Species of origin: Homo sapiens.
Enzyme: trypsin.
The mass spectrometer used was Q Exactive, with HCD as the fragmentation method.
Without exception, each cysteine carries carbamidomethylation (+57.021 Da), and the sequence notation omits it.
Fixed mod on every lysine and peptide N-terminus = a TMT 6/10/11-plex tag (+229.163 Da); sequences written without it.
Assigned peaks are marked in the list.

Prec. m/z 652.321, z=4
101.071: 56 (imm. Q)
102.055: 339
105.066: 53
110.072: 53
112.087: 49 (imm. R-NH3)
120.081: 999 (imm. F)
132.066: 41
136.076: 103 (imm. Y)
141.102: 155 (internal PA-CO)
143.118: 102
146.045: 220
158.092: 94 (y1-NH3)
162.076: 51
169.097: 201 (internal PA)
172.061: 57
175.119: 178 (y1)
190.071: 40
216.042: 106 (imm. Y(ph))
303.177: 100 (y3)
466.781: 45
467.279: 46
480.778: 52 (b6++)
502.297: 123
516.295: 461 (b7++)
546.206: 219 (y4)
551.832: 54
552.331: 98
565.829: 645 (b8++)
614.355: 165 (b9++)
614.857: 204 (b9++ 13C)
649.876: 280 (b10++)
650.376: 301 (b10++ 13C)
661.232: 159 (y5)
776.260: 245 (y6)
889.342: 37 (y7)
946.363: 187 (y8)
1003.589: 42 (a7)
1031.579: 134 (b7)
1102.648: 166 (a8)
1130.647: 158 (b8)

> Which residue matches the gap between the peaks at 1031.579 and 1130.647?
Gap: 99.068 | Match: valine (V) | Residue mass: 99.068

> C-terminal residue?
Arginine, written R.

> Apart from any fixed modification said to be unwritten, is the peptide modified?
Reportable modification: yes; phosphorylation on Y18.

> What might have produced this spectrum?
QRPYSVAVPAFSQGLDDY[+79.9663]GAR (confident)

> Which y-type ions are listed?
y1, y3, y4, y5, y6, y7 and y8.

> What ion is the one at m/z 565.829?
m/z 565.829 is labelled b8++, which refers to the first 8 residues (QRPYSVAV), charge 2+.

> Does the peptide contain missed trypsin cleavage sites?
None.

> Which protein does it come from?
BAR/IMD domain-containing adapter protein 2 (BAIAP2, Q9UQB8), residues 488 to 508.